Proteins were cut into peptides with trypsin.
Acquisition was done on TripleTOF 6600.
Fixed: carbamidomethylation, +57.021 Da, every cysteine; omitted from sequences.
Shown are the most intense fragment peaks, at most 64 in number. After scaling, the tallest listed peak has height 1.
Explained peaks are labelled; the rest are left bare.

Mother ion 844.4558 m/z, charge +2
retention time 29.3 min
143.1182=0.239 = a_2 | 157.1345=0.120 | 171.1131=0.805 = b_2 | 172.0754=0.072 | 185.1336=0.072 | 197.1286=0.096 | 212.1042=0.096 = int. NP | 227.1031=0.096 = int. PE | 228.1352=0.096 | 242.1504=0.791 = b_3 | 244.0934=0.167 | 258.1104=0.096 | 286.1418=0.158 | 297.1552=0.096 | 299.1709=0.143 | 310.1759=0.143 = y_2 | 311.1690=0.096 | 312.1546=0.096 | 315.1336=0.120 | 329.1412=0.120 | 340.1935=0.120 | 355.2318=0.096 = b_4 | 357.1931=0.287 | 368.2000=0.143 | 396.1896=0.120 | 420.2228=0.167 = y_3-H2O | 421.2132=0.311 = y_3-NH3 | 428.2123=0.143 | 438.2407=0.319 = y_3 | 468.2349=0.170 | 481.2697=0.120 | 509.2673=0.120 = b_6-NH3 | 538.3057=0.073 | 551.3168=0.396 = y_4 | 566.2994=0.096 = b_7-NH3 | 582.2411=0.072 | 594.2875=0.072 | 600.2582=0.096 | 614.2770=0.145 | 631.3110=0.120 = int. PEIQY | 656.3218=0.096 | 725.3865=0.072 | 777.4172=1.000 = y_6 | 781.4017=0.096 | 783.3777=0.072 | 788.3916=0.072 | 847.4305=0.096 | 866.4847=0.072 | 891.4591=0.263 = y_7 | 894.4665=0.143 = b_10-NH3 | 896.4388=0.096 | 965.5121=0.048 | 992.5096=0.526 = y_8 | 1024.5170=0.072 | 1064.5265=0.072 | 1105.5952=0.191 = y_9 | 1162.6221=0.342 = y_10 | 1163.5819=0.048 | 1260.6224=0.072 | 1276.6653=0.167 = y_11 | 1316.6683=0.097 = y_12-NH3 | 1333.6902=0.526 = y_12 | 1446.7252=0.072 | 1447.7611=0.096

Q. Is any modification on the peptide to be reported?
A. None.

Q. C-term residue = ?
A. Lysine, symbol K.

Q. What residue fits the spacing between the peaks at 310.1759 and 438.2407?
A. A difference of 128.0648 is observed; it matches glutamine (Q), residue mass 128.0586.

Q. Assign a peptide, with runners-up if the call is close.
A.
- GLAIGNGLTNPEIQYK: firm

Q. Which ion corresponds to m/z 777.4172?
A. Peak at m/z 777.4172, assigned y_6: the last 6 residues (PEIQYK), charge 1+.